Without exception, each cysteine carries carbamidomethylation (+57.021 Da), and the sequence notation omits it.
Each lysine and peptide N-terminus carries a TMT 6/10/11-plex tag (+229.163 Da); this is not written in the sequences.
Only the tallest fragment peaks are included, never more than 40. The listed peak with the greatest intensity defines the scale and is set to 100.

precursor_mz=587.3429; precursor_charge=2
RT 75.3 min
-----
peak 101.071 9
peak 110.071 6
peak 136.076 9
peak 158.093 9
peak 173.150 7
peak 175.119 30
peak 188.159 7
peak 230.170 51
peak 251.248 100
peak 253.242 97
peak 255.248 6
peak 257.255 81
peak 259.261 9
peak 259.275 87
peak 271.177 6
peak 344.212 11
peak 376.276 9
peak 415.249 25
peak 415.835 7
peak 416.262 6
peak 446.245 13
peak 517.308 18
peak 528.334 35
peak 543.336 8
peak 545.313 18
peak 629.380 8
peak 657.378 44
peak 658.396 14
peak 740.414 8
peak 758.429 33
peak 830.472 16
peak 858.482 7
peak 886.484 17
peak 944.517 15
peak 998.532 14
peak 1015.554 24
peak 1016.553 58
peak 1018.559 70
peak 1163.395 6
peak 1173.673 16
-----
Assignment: NALETQLR
Confidence: confident, 99%
Lower-ranked matches: none close
Mods: only the fixed ones
Chemical formula: C47[13C]4H89N14[15N]O16
Calculated monoisotopic mass: 1172.6716 Da
Backbone bonds with an ion: 7 of 7
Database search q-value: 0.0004
Species: Mytilus galloprovincialis
Stretches of unproven order: none
Ions assigned:
-----
peak 101.071 9 = Imm-Q
peak 110.071 6 = ?
peak 136.076 9 = ?
peak 158.093 9 = y1-NH3
peak 173.150 7 = ?
peak 175.119 30 = y1
peak 188.159 7 = ?
peak 230.170 51 = whole tag
peak 251.248 100 = ?
peak 253.242 97 = ?
peak 255.248 6 = ?
peak 257.255 81 = ?
peak 259.261 9 = ?
peak 259.275 87 = ?
peak 271.177 6 = y2-NH3
peak 344.212 11 = b1
peak 376.276 9 = ?
peak 415.249 25 = b2
peak 415.835 7 = ?
peak 416.262 6 = y3
peak 446.245 13 = ?
peak 517.308 18 = y4
peak 528.334 35 = b3
peak 543.336 8 = ?
peak 545.313 18 = ?
peak 629.380 8 = a4
peak 657.378 44 = b4
peak 658.396 14 = ?
peak 740.414 8 = b5-H2O
peak 758.429 33 = b5
peak 830.472 16 = y7
peak 858.482 7 = a6
peak 886.484 17 = b6
peak 944.517 15 = ?
peak 998.532 14 = ?
peak 1015.554 24 = ?
peak 1016.553 58 = ?
peak 1018.559 70 = ?
peak 1163.395 6 = ?
peak 1173.673 16 = p
-----

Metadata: The material is from Mytilus galloprovincialis. Conditions of this sample: run type: fraction series; material: gills; mixed conditions: control, solvent control (acetone) and TDCPP 10 µg/L at 7 and 28 days; extract: high pH reversed-phase peptide fraction; fraction: fraction 3. Digested with trypsin. For these measurements the instrument was LTQ Orbitrap Elite.